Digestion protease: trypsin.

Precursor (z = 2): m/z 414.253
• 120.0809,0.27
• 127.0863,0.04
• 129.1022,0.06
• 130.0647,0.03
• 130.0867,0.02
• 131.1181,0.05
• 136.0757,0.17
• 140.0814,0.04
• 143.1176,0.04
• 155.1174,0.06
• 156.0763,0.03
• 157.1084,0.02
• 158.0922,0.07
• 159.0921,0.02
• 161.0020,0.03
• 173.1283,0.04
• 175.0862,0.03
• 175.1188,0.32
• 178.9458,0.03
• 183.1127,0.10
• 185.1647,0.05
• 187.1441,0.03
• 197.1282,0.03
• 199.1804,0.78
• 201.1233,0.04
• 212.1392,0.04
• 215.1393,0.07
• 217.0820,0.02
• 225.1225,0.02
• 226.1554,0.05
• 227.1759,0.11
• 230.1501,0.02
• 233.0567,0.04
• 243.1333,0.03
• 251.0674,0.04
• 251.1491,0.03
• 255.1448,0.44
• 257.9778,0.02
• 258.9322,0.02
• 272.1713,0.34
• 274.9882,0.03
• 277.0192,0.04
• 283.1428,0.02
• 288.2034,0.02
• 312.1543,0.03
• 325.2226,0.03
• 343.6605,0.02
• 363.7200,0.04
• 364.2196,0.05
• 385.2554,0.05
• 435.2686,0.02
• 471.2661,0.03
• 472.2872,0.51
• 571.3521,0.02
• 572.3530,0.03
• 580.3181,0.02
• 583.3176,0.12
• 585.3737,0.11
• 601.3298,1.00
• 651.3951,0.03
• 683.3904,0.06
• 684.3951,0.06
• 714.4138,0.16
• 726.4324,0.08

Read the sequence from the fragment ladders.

Taking the precursor at m/z 414.253 with its charge of 2+, we get a neutral mass of 826.491 Da.

y series, reading in from the C-terminus, initial value water plus a proton (19.018):
y1 175.1188: +156.1010 = R
y2 272.1713: +97.0525 = P
y3 385.2554: +113.0841 = L/I
y4 472.2872: +87.0318 = S
y5 601.3298: +129.0426 = E
y6 714.4138: +113.0840 = L/I
Between the last y ion and the whole peptide (MH+): 113.08 = L/I

Matched to LIESIPR, 826.491 Da calc. These steps cannot tell L from I.

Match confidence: secure
Peak assignments: 157.11 y1-H2O | 158.09 y1-NH3 | 173.13 int. SI-CO | 175.12 y1 | 183.11 int. SI-H2O | 199.18 a2 | 201.12 int. SI | 215.14 int. IE-CO | 217.08 int. ES | 225.12 int. IE-H2O | 227.18 b2 | 243.13 int. IE | 255.14 y2-NH3 | 272.17 y2 | 385.26 y3 | 472.29 y4 | 583.32 y5-H2O | 601.33 y5 | 714.41 y6